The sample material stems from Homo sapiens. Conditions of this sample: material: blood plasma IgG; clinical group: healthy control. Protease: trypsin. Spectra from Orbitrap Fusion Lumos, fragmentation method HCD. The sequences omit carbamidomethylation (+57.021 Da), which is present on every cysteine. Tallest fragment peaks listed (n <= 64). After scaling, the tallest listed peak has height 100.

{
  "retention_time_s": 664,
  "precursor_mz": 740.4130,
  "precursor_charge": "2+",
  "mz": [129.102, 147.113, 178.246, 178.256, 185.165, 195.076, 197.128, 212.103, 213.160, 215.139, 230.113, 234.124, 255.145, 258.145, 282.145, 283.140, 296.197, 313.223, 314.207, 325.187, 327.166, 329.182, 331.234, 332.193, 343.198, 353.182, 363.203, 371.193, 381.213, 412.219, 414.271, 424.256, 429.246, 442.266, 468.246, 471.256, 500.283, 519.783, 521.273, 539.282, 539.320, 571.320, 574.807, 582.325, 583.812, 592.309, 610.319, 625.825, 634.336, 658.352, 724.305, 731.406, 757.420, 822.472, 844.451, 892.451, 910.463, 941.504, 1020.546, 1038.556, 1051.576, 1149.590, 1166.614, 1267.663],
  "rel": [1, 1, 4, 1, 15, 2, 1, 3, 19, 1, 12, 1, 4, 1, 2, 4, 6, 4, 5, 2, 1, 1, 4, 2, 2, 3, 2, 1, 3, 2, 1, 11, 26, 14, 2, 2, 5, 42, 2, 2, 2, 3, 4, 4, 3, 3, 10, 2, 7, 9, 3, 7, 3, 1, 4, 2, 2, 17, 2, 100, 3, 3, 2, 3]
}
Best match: VLTQPPSVSAAPGQK
Estimated confidence: high, 99%
Mods: none
Chemical formula: C65H110N18O21
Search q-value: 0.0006
Protein match: Immunoglobulin lambda variable 1-51 (IGLV1-51, P01701)
Organism: Homo sapiens
Cleavage: one end was not made by the enzyme
Peaks accounted for:
1038.556	y11
519.783	y11^2
429.246	y4
213.160	b2
941.504	y10
185.165	a2
442.266	b4
230.113	int(TQ)
424.256	b4-H2O
658.352	y7
731.406	precursor-H2O^2
634.336	y13^2
296.197	b3-H2O
314.207	b3
500.283	y5
844.451	y9
574.807	y12-H2O^2
283.140	int(PGQ)
583.812	y12^2
1051.576	b11
757.420	y8
571.320	y6
1267.663	y13
1149.590	y12-NH3
381.213	int(PPSV)
212.103	int(TQ-H2O)
325.187	int(LTQ-H2O)
539.282	int(PPSVSA)
471.256	y10^2
332.193	y3
343.198	int(LTQ)
468.246	int(PPSVS)
625.825	y13-NH3^2
1020.546	y11-H2O
282.145	int(PPS)
412.219	y4-NH3
539.320	b5
1166.614	y12
822.472	b8
414.271	a4
197.128	int(LT-H2O)
147.113	y1
371.193	int(PSVS)
129.102	y1-H2O
329.182	int(VSAA)
327.166	int(TQP)
258.145	y2-NH3
215.139	int(LT)